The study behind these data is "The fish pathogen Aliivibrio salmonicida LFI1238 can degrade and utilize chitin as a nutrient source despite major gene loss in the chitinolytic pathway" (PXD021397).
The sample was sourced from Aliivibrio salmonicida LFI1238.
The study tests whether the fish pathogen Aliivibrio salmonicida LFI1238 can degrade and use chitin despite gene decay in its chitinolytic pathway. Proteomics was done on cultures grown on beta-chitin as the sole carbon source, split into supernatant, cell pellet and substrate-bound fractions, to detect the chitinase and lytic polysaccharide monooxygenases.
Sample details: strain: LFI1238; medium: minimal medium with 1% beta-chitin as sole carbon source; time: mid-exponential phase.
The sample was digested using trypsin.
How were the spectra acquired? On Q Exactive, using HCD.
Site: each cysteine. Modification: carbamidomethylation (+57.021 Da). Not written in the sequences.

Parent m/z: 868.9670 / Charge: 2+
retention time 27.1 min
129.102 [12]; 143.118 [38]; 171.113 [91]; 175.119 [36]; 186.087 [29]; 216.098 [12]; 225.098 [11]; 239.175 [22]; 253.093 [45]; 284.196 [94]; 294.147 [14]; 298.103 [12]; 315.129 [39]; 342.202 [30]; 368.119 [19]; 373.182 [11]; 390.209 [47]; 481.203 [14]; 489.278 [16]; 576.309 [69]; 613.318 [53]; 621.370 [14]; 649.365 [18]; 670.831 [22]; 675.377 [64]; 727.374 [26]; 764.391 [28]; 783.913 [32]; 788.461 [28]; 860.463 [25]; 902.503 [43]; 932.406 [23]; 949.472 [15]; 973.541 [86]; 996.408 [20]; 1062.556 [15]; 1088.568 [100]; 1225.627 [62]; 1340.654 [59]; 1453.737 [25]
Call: AVILDHDANIVSVSQR - 99%
PTMs: none | Elemental formula: C74H125N23O25 | Theoretical neutral mass: 1735.9217 Da | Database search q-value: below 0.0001 | Measured neutral mass: 1735.919 Da
Marked peaks:
| m/z | ion |
|---|---|
| 175.12 | y1 |
| 390.21 | y3 |
| 489.28 | y4 |
| 576.31 | y5 |
| 675.38 | y6 |
| 788.46 | y7 |
| 902.50 | y8 |
| 973.54 | y9 |
| 1088.57 | y10 |
| 1225.63 | y11 |
| 613.32 | y11 2+ |
| 1340.65 | y12 |
| 670.83 | y12 2+ |
| 1453.74 | y13 |
| 727.37 | y13 2+ |
| 783.91 | y14 2+ |
| 171.11 | b2 |
| 284.20 | b3 |
| 649.37 | b6 |
| 764.39 | b7 |
| 949.47 | b9 |
| 1062.56 | b10 |
| 373.18 | y3-NH3 |
| 143.12 | a2 |
| 621.37 | a6 |
| 186.09 | internal-AN |
| 216.10 | internal-SQ |
| 225.10 | internal-DH-CO |
| 253.09 | internal-DH |
| 342.20 | internal-ILD |
| 368.12 | internal-DHD |
| 481.20 | internal-LDHD |